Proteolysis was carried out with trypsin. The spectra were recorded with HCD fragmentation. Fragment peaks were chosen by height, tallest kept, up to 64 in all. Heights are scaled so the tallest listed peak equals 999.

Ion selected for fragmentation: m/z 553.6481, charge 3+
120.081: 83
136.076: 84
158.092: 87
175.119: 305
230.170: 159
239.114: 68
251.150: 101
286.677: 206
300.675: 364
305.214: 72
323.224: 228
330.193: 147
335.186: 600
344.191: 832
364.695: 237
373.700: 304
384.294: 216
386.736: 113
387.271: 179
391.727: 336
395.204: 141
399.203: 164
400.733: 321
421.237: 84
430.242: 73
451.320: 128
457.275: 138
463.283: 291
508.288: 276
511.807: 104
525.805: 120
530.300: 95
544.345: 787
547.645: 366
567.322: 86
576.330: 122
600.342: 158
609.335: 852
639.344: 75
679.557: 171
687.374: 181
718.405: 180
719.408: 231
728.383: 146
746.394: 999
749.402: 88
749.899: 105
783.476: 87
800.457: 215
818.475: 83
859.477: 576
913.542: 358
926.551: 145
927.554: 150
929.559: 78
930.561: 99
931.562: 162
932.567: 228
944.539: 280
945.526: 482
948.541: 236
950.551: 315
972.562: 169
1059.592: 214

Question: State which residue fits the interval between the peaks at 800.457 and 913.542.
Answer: The residue matching the gap of 113.085 is leucine or isoleucine (L/I), residue mass 113.084.

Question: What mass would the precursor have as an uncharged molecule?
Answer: 1657.922 Da, calculated as (m/z − 1.00728) × 3.

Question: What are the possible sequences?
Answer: [+304.2071]-TGHSLLHTLYGR (almost certain)

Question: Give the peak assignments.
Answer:
136.08 → imm(Y)
158.09 → y_1-NH3
175.12 → y_1
239.11 → int HT
251.15 → int LH
300.68 → b_3²⁺
305.21 → whole tag
335.19 → b_4-H2O²⁺
344.19 → b_4²⁺
364.70 → y_6-H2O²⁺
373.70 → y_6²⁺
391.73 → b_5-H2O²⁺
395.20 → y_3
400.73 → b_5²⁺
421.24 → y_7-H2O²⁺
430.24 → y_7²⁺
457.28 → b_6²⁺
463.28 → b_2
508.29 → y_4
525.81 → b_7²⁺
530.30 → y_9²⁺
547.65 → precursor-H2O³⁺
567.32 → b_8-H2O²⁺
576.33 → b_8²⁺
600.34 → b_3
609.34 → y_5
687.37 → b_4
728.38 → y_6-H2O
746.39 → y_6
800.46 → b_5
859.48 → y_7
913.54 → b_6
972.56 → y_8
1059.59 → y_9

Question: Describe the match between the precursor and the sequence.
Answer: From the calculated m/z, 553.6481, an error of 0.0 ppm follows.

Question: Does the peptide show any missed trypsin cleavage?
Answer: No site was missed.

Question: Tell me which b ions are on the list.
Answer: b2, b3, b4, b5, b6, b7 and b8.

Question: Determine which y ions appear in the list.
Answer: y1, y3, y4, y5, y6, y7, y8 and y9.